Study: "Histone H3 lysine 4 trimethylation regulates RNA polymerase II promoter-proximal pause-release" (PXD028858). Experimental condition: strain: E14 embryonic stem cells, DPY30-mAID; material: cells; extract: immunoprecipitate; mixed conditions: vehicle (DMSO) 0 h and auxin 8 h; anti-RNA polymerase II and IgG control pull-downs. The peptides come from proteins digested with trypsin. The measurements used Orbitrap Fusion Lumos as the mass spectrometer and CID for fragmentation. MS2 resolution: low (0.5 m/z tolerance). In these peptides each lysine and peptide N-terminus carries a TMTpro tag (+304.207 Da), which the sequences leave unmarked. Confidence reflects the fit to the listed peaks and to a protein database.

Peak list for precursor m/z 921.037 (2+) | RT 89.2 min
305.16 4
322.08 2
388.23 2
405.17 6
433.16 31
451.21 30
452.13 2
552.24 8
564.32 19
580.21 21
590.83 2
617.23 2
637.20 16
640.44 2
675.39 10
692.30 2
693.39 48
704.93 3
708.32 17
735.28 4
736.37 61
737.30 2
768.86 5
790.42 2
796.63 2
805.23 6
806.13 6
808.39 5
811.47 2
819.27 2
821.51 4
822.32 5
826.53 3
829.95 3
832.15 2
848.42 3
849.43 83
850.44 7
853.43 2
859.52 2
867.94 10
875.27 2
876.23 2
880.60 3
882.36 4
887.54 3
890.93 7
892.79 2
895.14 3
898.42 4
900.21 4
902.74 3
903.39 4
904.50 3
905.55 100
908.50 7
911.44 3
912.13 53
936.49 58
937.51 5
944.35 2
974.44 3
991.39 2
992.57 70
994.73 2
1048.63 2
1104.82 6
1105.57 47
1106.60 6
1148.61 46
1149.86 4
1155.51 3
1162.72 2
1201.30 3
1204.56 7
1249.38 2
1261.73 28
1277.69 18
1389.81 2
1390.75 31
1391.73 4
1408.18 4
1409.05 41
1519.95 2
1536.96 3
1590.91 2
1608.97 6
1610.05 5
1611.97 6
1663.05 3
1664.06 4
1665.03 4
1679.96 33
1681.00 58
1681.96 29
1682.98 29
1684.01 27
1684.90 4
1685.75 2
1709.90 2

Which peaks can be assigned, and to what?
451.21 (y1+), 564.32 (y2+), 693.39 (y3+), 808.39 (y4+), 905.55 (y5+), 992.57 (y6+), 1105.57 (y7+), 1261.73 (y9+), 704.93 (y10++), 433.16 (b1+), 580.21 (b2+), 637.20 (b3+), 736.37 (b4+), 849.43 (b5+), 936.49 (b6+), 1148.61 (b8+), 1277.69 (b9+), 1390.75 (b10+), 675.39 (y3-H2O+), 790.42 (y4-H2O+), 887.54 (y5-H2O+), 974.44 (y6-H2O+), 405.17 (a1+), 552.24 (a2+), 708.32 (a4+), 821.51 (a5+), 908.50 (a6+), 912.13 (precursor-H2O++), 452.13 (y1+ 13C), 737.30 (b4+ 13C), 850.44 (b5+ 13C), 937.51 (b6+ 13C), 1106.60 (y7+ 13C)

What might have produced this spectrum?
QFGVLSPDELK
Match confidence: 0.99

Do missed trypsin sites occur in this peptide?
None present.